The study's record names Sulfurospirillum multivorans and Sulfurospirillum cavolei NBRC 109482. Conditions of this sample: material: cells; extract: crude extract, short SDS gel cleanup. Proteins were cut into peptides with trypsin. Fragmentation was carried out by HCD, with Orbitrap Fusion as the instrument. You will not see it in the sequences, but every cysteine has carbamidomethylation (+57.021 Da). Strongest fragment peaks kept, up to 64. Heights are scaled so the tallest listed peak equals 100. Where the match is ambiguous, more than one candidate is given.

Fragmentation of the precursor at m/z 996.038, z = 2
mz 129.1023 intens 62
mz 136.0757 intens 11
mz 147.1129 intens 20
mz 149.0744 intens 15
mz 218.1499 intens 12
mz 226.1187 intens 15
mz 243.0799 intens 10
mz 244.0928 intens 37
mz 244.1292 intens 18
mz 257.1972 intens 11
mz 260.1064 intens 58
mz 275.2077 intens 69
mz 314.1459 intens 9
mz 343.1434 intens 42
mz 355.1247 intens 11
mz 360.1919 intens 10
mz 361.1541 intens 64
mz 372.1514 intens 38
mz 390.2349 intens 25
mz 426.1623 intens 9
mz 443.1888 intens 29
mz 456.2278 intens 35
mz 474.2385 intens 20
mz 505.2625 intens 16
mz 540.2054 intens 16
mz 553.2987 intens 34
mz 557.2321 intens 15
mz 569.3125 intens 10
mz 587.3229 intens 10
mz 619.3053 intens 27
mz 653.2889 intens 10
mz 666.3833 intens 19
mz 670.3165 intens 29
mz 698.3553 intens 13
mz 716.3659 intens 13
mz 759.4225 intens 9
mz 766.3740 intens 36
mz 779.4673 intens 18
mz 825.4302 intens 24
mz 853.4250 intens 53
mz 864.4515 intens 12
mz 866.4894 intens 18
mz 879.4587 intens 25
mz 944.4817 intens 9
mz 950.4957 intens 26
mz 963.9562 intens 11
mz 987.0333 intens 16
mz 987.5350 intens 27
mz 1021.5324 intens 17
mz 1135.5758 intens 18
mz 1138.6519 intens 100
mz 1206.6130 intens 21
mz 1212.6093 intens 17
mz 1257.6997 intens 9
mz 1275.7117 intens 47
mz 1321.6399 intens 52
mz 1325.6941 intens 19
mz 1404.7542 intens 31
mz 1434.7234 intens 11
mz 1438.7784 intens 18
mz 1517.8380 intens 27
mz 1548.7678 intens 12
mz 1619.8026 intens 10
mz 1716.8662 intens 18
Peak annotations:
- y1 +K, 147.1129
- y2 +K, 275.2077
- y3 +D, 390.2349
- y4 +Y, 553.2987
- y5 +L, 666.3833
- y6 +L, 779.4673
- y9 +PYV, 1138.6519
- y10 +H, 1275.7117
- y11 +E, 1404.7542
- y12 +L, 1517.8380
- y12(2+), 759.4225
- y14(2+) +TI, 866.4894
- b2 +MQ, 260.1064
- b3 +T, 361.1541
- b4 +I, 474.2385
- b5 +L, 587.3229
- b6 +E, 716.3659
- b7 +H, 853.4250
- b10 +PYV, 1212.6093
- b11 +L, 1325.6941
- b12 +L, 1438.7784
- b14 +YD, 1716.8662
- y1-18, 129.1023
- y2-18, 257.1972
- y10-18, 1257.6997
- b2-17, 243.0799
- b3-18, 343.1434
- b4-18, 456.2278
- b5-18, 569.3125
- b6-18, 698.3553
- a7, 825.4302
- parent-18(2+), 987.0333
- internal-DK, 244.1292
- internal-PYV, 360.1919
- Y immonium, 136.0757
- parent-18(2+) 13C, 987.5350
Match: MQTILEHPYVLLYDKK
Match probability: 0.99
Elemental formula: C93H147N21O25S
Theoretical neutral mass: 1990.0598 Da
Explained intensity: 65%
Cleavages seen: 12 of 15
Source protein: Chaperonin GroEL (groL, A0AA86AMM9)
Residues: 210-225
Taxon: Sulfurospirillum multivorans
Probable second peptide in the scan: DQQANIDANAALFNSAEAK (2+, m/z 995.98): y2 218.1499, b2 244.0928, b3 372.1514, b4 443.1888, y5 505.2625, b5 557.2321, y6 619.3053, b6 670.3165, y7 766.3740, y8 879.4587, y9 950.4957, y10 1021.5324, y11 1135.5758, y12 1206.6130, y13 1321.6399, y14 1434.7234, y15 1548.7678, y16 1619.8026